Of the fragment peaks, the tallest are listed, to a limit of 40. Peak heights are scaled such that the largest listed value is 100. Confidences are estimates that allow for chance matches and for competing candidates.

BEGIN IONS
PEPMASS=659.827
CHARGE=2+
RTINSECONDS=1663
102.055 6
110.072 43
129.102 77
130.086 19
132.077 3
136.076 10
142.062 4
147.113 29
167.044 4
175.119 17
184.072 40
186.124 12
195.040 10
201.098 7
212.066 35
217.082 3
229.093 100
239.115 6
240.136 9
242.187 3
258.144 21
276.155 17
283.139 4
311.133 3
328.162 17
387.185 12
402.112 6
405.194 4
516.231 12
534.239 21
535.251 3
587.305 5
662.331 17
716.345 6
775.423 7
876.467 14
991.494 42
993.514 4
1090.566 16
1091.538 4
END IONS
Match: NNVDTLKEEEK (confidence 99%)
Calculated monoisotopic mass: 1317.6412 Da
Fragment annotation: y1 (147.11); y2 (276.16); y3 (405.19); y4 (534.24); y5 (662.33); y6 (775.42); y7 (876.47); y8 (991.49); y9 (1090.57); b2 (229.09); b3 (328.16); y1-H2O (129.10); y1-NH3 (130.09); y2-H2O (258.14); y3-H2O (387.19); y4-H2O (516.23); b2-NH3 (212.07); b3-NH3 (311.13); a2 (201.10); DT internal (217.08); LK internal (242.19); imm E (102.06)

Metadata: The sample was taken from Arabidopsis thaliana. Recorded for this sample: strain: Col-0; material: roots; treatment: naphthyl acetic acid; dose: 5 µM; time: 3 days after treatment (17 days growth); medium: 0.3x Murashige and Skoog, 1% sucrose, liquid; extract: anti-GFP co-immunoprecipitation of crosslinked microsomes. Proteolysis was carried out with trypsin. Data acquired on Q Exactive.